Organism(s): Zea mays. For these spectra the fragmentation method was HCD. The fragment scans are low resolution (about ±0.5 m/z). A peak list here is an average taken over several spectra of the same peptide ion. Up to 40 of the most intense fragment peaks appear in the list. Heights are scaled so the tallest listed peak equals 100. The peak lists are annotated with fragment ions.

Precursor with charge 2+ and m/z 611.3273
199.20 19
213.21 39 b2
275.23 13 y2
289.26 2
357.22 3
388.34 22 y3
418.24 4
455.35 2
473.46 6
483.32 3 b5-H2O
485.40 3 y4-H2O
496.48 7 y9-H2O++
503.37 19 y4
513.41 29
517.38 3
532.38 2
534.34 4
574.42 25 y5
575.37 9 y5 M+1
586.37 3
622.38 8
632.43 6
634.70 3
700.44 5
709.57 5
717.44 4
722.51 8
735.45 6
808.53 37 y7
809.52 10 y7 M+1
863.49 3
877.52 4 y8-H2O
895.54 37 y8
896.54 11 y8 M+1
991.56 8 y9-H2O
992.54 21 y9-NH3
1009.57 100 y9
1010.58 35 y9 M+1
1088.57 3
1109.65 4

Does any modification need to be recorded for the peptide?
None to report.

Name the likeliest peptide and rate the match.
LVNSSFADLQK - confident, 99%

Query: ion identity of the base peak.
You are looking at y9 at m/z 1009.57, which corresponds to the last 9 residues (NSSFADLQK), charge 1+.